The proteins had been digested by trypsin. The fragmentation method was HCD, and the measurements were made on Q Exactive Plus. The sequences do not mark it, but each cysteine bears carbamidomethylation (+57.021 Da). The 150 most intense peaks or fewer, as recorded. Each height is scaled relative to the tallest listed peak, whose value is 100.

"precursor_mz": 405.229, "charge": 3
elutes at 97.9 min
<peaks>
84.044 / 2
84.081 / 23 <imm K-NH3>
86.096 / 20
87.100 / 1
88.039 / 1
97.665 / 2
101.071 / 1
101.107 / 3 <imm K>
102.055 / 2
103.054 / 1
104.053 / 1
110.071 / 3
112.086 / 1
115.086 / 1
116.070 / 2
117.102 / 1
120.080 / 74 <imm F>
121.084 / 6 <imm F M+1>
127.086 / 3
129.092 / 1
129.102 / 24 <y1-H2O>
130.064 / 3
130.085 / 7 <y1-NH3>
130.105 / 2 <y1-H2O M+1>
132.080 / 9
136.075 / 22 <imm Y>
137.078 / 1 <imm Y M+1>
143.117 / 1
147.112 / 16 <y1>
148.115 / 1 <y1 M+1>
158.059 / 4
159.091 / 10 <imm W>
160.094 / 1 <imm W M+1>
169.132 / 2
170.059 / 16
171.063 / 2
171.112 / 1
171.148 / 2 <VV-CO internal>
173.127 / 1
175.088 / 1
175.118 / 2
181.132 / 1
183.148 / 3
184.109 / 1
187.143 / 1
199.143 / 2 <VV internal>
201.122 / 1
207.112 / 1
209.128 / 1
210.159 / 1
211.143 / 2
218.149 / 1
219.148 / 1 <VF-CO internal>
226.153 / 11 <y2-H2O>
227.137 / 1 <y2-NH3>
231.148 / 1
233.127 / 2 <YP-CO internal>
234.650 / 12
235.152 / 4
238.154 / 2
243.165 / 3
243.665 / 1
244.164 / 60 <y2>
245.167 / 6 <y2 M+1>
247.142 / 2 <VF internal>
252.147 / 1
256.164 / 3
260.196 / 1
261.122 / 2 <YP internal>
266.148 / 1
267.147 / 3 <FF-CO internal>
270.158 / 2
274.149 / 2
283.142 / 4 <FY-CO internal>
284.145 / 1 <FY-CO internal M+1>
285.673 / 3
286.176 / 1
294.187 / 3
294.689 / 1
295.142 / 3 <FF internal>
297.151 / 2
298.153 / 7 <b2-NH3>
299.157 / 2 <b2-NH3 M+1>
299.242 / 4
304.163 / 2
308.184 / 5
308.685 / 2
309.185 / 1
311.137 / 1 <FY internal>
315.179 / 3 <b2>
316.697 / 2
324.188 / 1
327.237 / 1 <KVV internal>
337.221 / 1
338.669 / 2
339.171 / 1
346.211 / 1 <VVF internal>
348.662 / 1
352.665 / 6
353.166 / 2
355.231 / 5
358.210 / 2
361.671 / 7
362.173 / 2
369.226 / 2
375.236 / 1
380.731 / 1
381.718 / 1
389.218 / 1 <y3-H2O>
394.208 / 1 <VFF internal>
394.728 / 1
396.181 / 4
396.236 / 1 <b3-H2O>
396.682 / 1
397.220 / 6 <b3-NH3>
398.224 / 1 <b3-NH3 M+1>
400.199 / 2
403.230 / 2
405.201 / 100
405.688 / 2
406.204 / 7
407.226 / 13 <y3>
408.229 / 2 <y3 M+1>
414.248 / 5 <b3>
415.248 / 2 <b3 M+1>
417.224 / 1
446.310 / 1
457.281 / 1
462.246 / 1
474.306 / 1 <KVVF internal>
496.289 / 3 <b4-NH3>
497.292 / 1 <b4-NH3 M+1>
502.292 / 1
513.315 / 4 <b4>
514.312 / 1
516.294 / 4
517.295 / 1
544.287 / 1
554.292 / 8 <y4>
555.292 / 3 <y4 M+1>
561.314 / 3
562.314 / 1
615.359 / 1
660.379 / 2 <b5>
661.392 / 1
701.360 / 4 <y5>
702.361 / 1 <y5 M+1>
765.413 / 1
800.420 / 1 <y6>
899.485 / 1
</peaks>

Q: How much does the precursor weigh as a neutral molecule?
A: 1212.665 Da, obtained as 3 × (m/z − 1.00728).

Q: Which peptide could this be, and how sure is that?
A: WKVVFFYPK
Assignment confidence: 99%

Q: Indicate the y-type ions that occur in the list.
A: y1, y2, y3, y4, y5 and y6.